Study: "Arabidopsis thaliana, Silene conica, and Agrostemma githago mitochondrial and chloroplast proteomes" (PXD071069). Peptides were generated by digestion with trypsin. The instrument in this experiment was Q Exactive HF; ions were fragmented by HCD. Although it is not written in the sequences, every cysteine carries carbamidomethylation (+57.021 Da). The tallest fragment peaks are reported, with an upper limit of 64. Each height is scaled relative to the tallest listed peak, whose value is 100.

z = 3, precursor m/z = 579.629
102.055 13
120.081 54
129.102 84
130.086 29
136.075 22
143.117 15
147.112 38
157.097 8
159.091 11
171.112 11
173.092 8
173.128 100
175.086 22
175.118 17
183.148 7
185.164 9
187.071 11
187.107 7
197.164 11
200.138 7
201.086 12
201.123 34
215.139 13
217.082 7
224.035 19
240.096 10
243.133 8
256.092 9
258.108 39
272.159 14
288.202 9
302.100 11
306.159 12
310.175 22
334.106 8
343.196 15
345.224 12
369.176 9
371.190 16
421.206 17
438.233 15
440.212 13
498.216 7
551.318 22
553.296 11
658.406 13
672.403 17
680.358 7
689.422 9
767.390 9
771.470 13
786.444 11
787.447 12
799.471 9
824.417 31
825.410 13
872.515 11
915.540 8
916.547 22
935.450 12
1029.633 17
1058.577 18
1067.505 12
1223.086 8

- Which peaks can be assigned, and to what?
  102.055,immonium E
129.102,y1-H2O
130.086,y1-NH3
136.075,immonium Y
147.112,y1
173.128,a2
201.123,b2
240.096,int(AEG-H2O)
258.108,int(AEG)
272.159,b3
310.175,y2
371.190,int(EIQ)
421.206,y3-NH3
438.233,y3
440.212,b5-H2O
551.318,y4
553.296,b6-H2O
680.358,y5
767.390,y6
824.417,y7
935.450,y8-NH3
1067.505,y9

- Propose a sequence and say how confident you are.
  SLAEGLVDQGSEIQYK
Match confidence: 0.99

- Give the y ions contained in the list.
  y1, y2, y3, y4, y5, y6, y7 and y9.

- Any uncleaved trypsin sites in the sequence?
  None were missed.

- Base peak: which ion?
  m/z 173.128 is assigned as a2, that is, the first 2 residues (SL), charge 1+, minus CO.

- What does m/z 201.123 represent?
  The ion b2 gives the peak at m/z 201.123; it corresponds to the first 2 residues (SL), charge 1+.